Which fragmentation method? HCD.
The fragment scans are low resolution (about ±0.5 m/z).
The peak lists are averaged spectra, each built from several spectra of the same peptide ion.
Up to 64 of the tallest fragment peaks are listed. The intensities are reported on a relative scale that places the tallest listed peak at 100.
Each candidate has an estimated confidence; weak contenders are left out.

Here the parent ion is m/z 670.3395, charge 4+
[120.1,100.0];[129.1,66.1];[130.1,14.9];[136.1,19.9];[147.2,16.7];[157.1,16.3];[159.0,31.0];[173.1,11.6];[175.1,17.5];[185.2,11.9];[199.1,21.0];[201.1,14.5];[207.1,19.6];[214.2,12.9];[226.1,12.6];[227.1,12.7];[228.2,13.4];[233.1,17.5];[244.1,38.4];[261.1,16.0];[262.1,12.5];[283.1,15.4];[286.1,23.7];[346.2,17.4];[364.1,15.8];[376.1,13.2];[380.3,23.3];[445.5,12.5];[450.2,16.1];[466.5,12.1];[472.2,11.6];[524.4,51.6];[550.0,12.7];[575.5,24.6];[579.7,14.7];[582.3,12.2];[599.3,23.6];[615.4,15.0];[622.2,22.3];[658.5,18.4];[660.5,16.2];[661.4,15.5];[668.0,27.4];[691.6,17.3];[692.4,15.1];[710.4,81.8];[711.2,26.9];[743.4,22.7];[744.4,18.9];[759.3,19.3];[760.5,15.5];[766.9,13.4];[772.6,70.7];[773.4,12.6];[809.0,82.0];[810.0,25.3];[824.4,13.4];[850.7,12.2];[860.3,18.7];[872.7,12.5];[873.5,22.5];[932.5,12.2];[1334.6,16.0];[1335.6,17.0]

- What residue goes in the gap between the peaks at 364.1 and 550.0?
  Measured gap 185.9 versus residue mass 186.1: a match to tryptophan (W).

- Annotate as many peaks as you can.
  175.1,y1 +R
450.2,y4 +FAG
283.1,y5^2 +D
622.2,y6 +G
759.3,y7 +H
380.3,y7^2
860.3,y8 +T
1334.6,y12
668.0,y12^2
809.0,y15^2 +PGK
615.4,y17^3 +VK
691.6,y19^3 +VE
710.4,y20^3 +G
772.6,y21^3 +W
850.7,y23^3 +SF
364.1,b3 +[+42.0106]-SSF
550.0,b4 +W
157.1,y1-H2O
286.1,y3-NH3
346.2,b3-H2O
120.1,imm F
136.1,imm Y
159.0,imm W

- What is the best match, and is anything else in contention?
  [+42.0106]-SSFWGVEVKPGKPYTLTHGDFAGR
Confidence: confident, 99%

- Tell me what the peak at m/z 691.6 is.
  The peak at m/z 691.6 belongs to y19^3, i.e. the last 19 residues (VEVKPGKPYTLTHGDFAGR), charge 3+.

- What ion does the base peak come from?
  Peak at m/z 120.1, assigned imm F: the immonium ion of phenylalanine.